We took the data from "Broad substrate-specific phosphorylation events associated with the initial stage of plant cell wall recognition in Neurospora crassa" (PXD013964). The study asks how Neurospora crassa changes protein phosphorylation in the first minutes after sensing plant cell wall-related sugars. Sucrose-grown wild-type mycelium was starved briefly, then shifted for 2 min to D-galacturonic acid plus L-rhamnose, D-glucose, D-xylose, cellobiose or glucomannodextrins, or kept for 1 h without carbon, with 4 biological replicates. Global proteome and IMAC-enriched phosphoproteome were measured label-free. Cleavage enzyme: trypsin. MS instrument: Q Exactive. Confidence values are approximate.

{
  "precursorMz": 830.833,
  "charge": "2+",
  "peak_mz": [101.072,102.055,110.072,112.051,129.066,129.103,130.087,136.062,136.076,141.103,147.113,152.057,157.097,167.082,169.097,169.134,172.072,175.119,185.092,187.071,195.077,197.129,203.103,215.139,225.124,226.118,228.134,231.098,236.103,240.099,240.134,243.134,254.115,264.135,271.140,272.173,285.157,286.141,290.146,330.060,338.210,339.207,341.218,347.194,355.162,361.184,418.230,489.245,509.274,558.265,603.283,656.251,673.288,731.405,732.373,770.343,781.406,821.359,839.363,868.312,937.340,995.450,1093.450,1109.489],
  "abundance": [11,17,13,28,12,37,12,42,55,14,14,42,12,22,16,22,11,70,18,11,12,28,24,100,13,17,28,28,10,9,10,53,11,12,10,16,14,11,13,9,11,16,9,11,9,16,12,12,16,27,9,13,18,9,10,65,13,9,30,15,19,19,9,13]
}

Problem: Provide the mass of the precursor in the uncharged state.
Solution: 1659.651 Da, from (m/z − 1.00728) × 2.

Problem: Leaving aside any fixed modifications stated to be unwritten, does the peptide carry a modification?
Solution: Yes, phosphorylation on S7 and phosphorylation on S10.

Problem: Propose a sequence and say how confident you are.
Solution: EILNGVS(ph)PDS(ph)QADR - near certain, 99%

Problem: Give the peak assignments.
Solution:
  175.119 y1
  290.146 y2
  361.184 y3
  489.245 y4
  656.251 y5
  868.312 y7
  243.134 b2
  558.265 y5-98
  673.288 y6-98
  770.343 y7-98
  937.340 y8-98
  225.124 b2-18
  338.210 b3-18
  509.274 b5-18
  102.055 a1
  215.139 a2
  271.140 internal-NGV
  285.157 internal-LNG
  341.218 internal-ILN
  101.072 Imm-Q

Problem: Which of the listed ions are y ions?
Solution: y1, y2, y3, y4, y5 and y7.

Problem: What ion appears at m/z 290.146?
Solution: The peak at m/z 290.146 comes from y2, that is, the last 2 residues (DR), charge 1+.

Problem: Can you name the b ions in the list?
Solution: b2.